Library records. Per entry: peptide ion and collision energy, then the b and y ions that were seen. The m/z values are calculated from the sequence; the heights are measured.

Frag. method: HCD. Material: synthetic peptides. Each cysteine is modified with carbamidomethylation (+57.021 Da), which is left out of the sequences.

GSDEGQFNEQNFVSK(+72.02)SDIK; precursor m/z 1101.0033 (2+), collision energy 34
147.113, 1776 <y1+>
260.197, 3645 <y2+>
375.224, 1613 <y3+>
389.130, 1990 <b4+>
462.256, 4565 <y4+>
574.210, 831 <b6+>
662.372, 2844 <y5+>
721.279, 1252 <b7+>
749.404, 10000 <y6+>
848.472, 2820 <y7+>
995.541, 1719 <y8+>
1109.584, 2435 <y9+>
1237.642, 2125 <y10+>
1366.685, 1975 <y11+>
1480.728, 1638 <y12+>
1627.796, 1465 <y13+>

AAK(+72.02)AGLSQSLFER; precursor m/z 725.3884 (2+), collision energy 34
143.081, 662 <b2+>
175.119, 2112 <y1+>
304.162, 504 <y2+>
343.198, 7456 <b3+>
400.219, 206 <b8++>
414.235, 508 <b4+>
451.230, 982 <y3+>
471.256, 479 <b5+>
564.314, 463 <y4+>
584.340, 232 <b6+>
651.346, 1266 <y5+>
654.351, 60 <y11++>
671.372, 53 <b7+>
779.405, 1289 <y6+>
866.437, 5161 <y7+>
886.463, 53 <b9+>
979.521, 1602 <y8+>
1036.542, 10000 <y9+>
1107.579, 9922 <y10+>
1307.695, 613 <y11+>
1378.733, 53 <y12+>

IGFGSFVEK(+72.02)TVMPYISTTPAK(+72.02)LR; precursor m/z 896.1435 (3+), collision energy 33
171.113, 306 <b2+>
175.119, 1235 <y1+>
288.203, 377 <y2+>
318.181, 102 <b3+>
328.708, 1300 <y5++>
375.203, 347 <b4+>
379.232, 136 <y6++>
462.235, 275 <b5+>
488.319, 284 <y3+>
519.269, 116 <b9++>
559.356, 514 <y4+>
569.793, 302 <b10++>
609.303, 399 <b6+>
656.409, 10000 <y5+>
659.872, 333 <y11++>
708.372, 945 <b7+>
725.392, 204 <y12++>
757.457, 3079 <y6+>
837.414, 780 <b8+>
858.504, 3376 <y7+>
945.536, 9976 <y8+>
1037.530, 835 <b9+>
1039.564, 140 <y17++>
1058.620, 3594 <y9+>
1138.578, 693 <b10+>
1221.684, 1231 <y10+>
1237.646, 871 <b11+>
1318.737, 5889 <y11+>
1368.687, 938 <b12+>
1449.777, 817 <y12+>
1628.803, 188 <b14+>

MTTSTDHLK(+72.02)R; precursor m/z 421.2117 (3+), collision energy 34
175.119, 10000 <y1+>
233.095, 709 <b2+>
313.193, 3667 <y4++>
370.706, 2018 <y5++>
375.235, 4568 <y2+>
421.175, 2203 <b4+>
464.746, 3855 <y7++>
488.319, 6001 <y3+>
515.270, 1754 <y8++>
625.378, 7910 <y4+>
740.405, 3840 <y5+>
841.453, 3315 <y6+>
928.485, 5205 <y7+>

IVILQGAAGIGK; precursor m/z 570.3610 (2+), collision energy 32
147.113, 803 <y1+>
204.134, 1830 <y2+>
213.160, 10000 <b2+>
317.218, 605 <y3+>
326.244, 3123 <b3+>
351.201, 2133 <y8++>
374.240, 1952 <y4+>
407.743, 693 <y9++>
439.328, 101 <b4+>
445.277, 3127 <y5+>
516.314, 430 <y6+>
573.336, 3801 <y7+>
701.394, 4792 <y8+>
814.478, 3635 <y9+>
927.562, 2727 <y10+>
1026.631, 1146 <y11+>

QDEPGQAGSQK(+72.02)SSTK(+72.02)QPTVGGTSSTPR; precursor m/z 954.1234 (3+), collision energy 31
175.119, 2051 <y1+>
244.093, 10000 <b2+>
272.172, 688 <y2+>
373.219, 175 <y3+>
431.225, 349 <y9++>
470.188, 671 <b4+>
527.210, 417 <b5+>
530.275, 1576 <y11++>
547.283, 306 <y5+>
594.304, 701 <y12++>
599.770, 905 <b11++>
648.331, 630 <y6+>
705.353, 1656 <y7+>
726.305, 977 <b7+>
737.326, 464 <b14++>
762.374, 3328 <y8+>
861.442, 1674 <y9+>
870.359, 346 <b9+>
901.414, 460 <b16++>
962.490, 759 <y10+>
998.417, 718 <b10+>
1000.464, 94 <b18++>
1059.543, 7749 <y11+>
1187.601, 931 <y12+>
1198.533, 1172 <b11+>
1309.139, 200 <y25++>
1387.718, 233 <y13+>
1488.765, 48 <y14+>

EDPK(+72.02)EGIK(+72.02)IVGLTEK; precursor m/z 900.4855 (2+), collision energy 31
147.113, 10000 <y1+>
245.077, 9443 <b2+>
276.155, 5688 <y2+>
342.130, 633 <b3+>
377.203, 4060 <y3+>
380.234, 212 <y7++>
480.292, 1225 <y8++>
490.287, 2172 <y4+>
547.309, 7876 <y5+>
646.377, 6694 <y6+>
671.288, 3132 <b5+>
759.461, 3398 <y7+>
778.451, 7607 <y13++>
835.964, 1307 <y14++>
959.577, 7119 <y8+>
1041.510, 702 <b8+>
1129.683, 3083 <y10+>
1253.662, 219 <b10+>
1258.725, 4900 <y11+>
1310.684, 244 <b11+>
1458.841, 325 <y12+>

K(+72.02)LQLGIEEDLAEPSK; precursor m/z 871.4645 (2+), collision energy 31
147.113, 4380 <y1+>
234.145, 1002 <y2+>
314.207, 8652 <b2+>
331.198, 8530 <y3+>
380.198, 261 <y7++>
442.266, 10000 <b3+>
460.240, 1461 <y4+>
492.274, 907 <b8++>
531.277, 1556 <y5+>
555.350, 1598 <b4+>
594.293, 437 <y11++>
644.361, 1310 <y6+>
650.835, 208 <y12++>
706.369, 1208 <b12++>
725.456, 731 <b6+>
754.896, 405 <b13++>
759.388, 690 <y7+>
798.412, 180 <b14++>
854.498, 1289 <b7+>
888.431, 1401 <y8+>
983.541, 65 <b8+>
1017.474, 4009 <y9+>
1098.568, 477 <b9+>
1130.558, 989 <y10+>
1187.579, 5322 <y11+>
1282.689, 49 <b11+>
1300.663, 2493 <y12+>
1428.722, 1885 <y13+>
1541.806, 132 <y14+>

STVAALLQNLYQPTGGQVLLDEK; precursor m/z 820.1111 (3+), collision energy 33
147.113, 1696 <y1+>
189.087, 743 <b2+>
276.155, 1015 <y2+>
288.155, 969 <b3+>
359.193, 940 <b4+>
391.182, 764 <y3+>
430.230, 1506 <b5+>
504.266, 1378 <y4+>
543.314, 1235 <b6+>
578.814, 1787 <y11++>
617.350, 1591 <y5+>
656.398, 499 <b7+>
716.419, 996 <y6+>
784.456, 284 <b8+>
844.477, 193 <y7+>
898.499, 875 <b9+>
901.499, 590 <y8+>
958.510, 2426 <y17++>
958.520, 2426 <y9+>
1011.583, 1272 <b10+>
1059.568, 1528 <y10+>
1156.621, 10000 <y11+>
1174.647, 594 <b11+>
1284.679, 458 <y12+>
1447.743, 996 <y13+>
1674.870, 159 <y15+>